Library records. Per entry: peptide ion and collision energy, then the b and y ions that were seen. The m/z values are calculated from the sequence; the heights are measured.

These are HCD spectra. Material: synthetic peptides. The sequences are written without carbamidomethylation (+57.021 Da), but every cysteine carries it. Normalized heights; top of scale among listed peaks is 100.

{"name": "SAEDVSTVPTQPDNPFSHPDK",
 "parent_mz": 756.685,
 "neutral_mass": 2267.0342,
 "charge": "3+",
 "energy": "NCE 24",
 "peak_list": {"147.113": [0.9, "y1"],"159.076": [21.1, "b2"],"288.119": [9.5, "b3"],"359.193": [6.9, "y3"],"403.146": [23.4, "b4"],"414.206": [1.4, "y7++"],"471.227": [1.3, "y8++"],"496.251": [2.5, "y4"],"502.214": [16.3, "b5"],"577.267": [7.3, "y10++"],"583.283": [1.9, "y5"],"589.246": [3.5, "b6"],"641.297": [1.8, "y11++"],"690.294": [2.0, "b7"],"691.820": [1.9, "y12++"],"730.352": [0.7, "y6"],"740.347": [100.0, "y13++"],"789.362": [2.0, "b8"],"789.881": [19.2, "y14++"],"827.405": [4.1, "y7"],"840.405": [12.2, "y15++"],"883.921": [59.5, "y16++"],"933.455": [11.0, "y17++"],"941.448": [3.6, "y8"],"990.969": [11.9, "y18++"],"1055.490": [7.7, "y19++"],"1056.474": [4.5, "y9"],"1115.521": [0.4, "b11"],"1153.527": [18.9, "y10"],"1281.586": [1.1, "y11"],"1382.634": [1.2, "y12"],"1479.686": [11.5, "y13"]}}

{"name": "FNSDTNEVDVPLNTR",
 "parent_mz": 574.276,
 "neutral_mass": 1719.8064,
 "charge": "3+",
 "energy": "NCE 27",
 "peak_list": {"175.119": [4.6, "y1"],"262.119": [5.9, "b2"],"300.677": [43.3, "y5++"],"350.211": [6.5, "y6++"],"390.210": [8.8, "y3"],"464.178": [3.9, "b4"],"503.294": [9.5, "y4"],"565.225": [14.5, "b5"],"600.346": [100.0, "y5"],"679.268": [7.1, "b6"],"699.415": [9.4, "y6"],"808.311": [28.2, "b7"],"814.442": [42.7, "y7"],"907.379": [4.3, "b8"],"913.510": [5.7, "y8"],"1022.406": [25.6, "b9"]}}

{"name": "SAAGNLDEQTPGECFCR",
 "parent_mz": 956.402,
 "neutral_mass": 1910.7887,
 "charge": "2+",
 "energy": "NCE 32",
 "peak_list": {"159.076": [4.8, "b2"],"175.119": [4.2, "y1"],"230.114": [4.1, "b3"],"287.135": [1.7, "b4"],"335.150": [3.8, "y2"],"401.178": [4.5, "b5"],"482.218": [3.6, "y3"],"514.262": [6.7, "b6"],"629.289": [2.4, "b7"],"642.249": [12.0, "y4"],"642.261": [12.0, "y10++"],"758.332": [2.9, "b8"],"771.291": [2.6, "y5"],"828.313": [5.6, "y6"],"886.390": [2.2, "b9"],"925.365": [100.0, "y7"],"987.438": [2.4, "b10"],"1026.413": [28.3, "y8"],"1154.472": [14.1, "y9"],"1283.514": [15.2, "y10"],"1398.541": [26.3, "y11"],"1511.625": [7.6, "y12"],"1625.668": [1.2, "y13"],"1682.690": [1.5, "y14"]}}

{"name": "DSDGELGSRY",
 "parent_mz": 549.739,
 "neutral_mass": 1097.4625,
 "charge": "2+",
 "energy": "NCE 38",
 "peak_list": {"182.081": [6.6, "y1"],"203.066": [26.0, "b2"],"318.093": [6.6, "b3"],"338.182": [5.0, "y2"],"375.115": [7.9, "b4"],"425.214": [9.8, "y3"],"482.236": [100.0, "y4"],"504.157": [4.0, "b5"],"595.320": [93.7, "y5"],"724.362": [17.8, "y6"],"781.384": [59.6, "y7"],"896.411": [35.1, "y8"],"917.396": [0.7, "b9"],"983.443": [1.1, "y9"]}}

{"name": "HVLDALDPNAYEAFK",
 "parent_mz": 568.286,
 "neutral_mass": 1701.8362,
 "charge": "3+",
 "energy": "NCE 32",
 "peak_list": {"147.113": [45.3, "y1"],"237.135": [49.8, "b2"],"294.181": [21.4, "y2"],"325.187": [8.0, "b6++"],"350.219": [10.7, "b3"],"365.218": [18.3, "y3"],"465.246": [32.3, "b4"],"470.232": [66.7, "y8++"],"494.261": [20.7, "y4"],"536.283": [100.0, "b5"],"649.367": [46.4, "b6"],"657.324": [32.2, "y5"],"728.361": [43.0, "y6"],"764.394": [69.5, "b7"],"842.404": [36.8, "y7"],"939.457": [49.0, "y8"],"1054.484": [10.6, "y9"]}}

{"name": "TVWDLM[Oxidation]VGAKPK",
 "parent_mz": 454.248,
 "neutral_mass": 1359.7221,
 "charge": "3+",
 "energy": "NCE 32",
 "peak_list": {"147.113": [20.2, "y1"],"201.123": [45.1, "b2"],"244.166": [100.0, "y2"],"250.663": [3.8, "y5++"],"300.197": [3.3, "y6++"],"372.261": [9.6, "y3"],"373.715": [4.1, "y7++"],"387.203": [2.7, "b3"],"430.257": [11.7, "y8++"],"443.298": [6.4, "y4"],"487.771": [8.0, "y9++"],"500.319": [69.3, "y5"],"502.230": [3.1, "b4"],"580.810": [26.6, "y10++"],"599.388": [50.4, "y6"],"615.314": [2.7, "b5"],"746.423": [13.5, "y7"],"762.349": [1.8, "b6"],"859.507": [11.6, "y8"],"974.534": [12.0, "y9"]}}

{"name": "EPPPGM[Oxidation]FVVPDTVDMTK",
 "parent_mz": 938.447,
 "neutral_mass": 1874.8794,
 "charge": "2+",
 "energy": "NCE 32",
 "peak_list": {"147.113": [13.4, "y1"],"227.103": [15.9, "b2"],"248.160": [25.5, "y2"],"324.155": [9.3, "b3"],"379.201": [21.2, "y3"],"494.228": [23.2, "y4"],"593.296": [5.8, "y5"],"694.344": [20.7, "y6"],"776.873": [6.7, "y14++"],"809.371": [4.3, "y7"],"825.399": [84.0, "y15++"],"871.402": [2.1, "b8"],"873.926": [12.5, "y16++"],"906.424": [100.0, "y8"],"970.470": [4.8, "b9"],"1005.492": [35.0, "y9"],"1104.561": [16.5, "y10"],"1251.629": [14.5, "y11"],"1398.664": [2.8, "y12"],"1455.686": [3.9, "y13"],"1552.739": [8.7, "y14"],"1649.791": [7.4, "y15"]}}

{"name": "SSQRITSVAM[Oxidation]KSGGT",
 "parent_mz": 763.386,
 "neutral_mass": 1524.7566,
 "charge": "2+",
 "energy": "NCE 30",
 "peak_list": {"303.130": [12.4, "b3"],"449.235": [59.2, "y5"],"459.231": [17.7, "b4"],"465.754": [10.6, "b9++"],"572.315": [15.0, "b5"],"596.271": [22.7, "y6"],"603.319": [31.2, "b11++"],"646.835": [76.0, "b12++"],"667.308": [35.5, "y7"],"673.363": [45.3, "b6"],"675.346": [46.1, "b13++"],"703.856": [30.4, "b14++"],"760.395": [19.7, "b7"],"859.463": [92.4, "b8"],"930.500": [100.0, "b9"],"1077.536": [95.2, "b10"],"1205.631": [16.7, "b11"]}}